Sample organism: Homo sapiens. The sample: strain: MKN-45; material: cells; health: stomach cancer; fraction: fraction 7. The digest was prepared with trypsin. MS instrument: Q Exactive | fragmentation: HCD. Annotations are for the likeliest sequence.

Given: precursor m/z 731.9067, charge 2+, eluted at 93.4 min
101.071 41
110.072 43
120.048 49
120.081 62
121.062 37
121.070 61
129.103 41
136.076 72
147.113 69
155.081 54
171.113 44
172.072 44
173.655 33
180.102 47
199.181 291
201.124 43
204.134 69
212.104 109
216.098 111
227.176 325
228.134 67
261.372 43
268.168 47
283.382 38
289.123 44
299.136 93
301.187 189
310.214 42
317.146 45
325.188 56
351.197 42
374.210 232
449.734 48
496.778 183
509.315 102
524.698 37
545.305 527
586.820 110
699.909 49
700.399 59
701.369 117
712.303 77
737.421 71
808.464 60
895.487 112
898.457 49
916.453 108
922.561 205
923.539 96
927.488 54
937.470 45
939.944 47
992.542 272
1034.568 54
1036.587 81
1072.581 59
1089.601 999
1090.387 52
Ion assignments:
- y2, 268.168
- y4, 509.315
- y6, 737.421
- y7, 808.464
- y8, 895.487
- y9, 992.542
- y9²⁺, 496.778
- y10, 1089.601
- y10²⁺, 545.305
- b2, 227.176
- b3, 374.210
- y10-NH3, 1072.581
- b3-CH4SO, 310.214
- a2, 199.181
- p-CH4SO²⁺, 699.909
- int. LS, 201.124
- imm. Q, 101.071
Assignment: IIM[+15.9949]PPSALDQLSR[+6.0201], 99%
Error: +2.2 ppm | Share of listed intensity explained: 55% | Bonds covered: 8 of 12 | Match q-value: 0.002 | Source protein: Ubiquitin recognition factor in ER-associated degradation protein 1 (UFD1, Q92890) | Protein's organism: Homo sapiens | Measured neutral mass: 1461.799 Da | Order not shown by the fragments: L8-D9, Q10-L11, S12-R13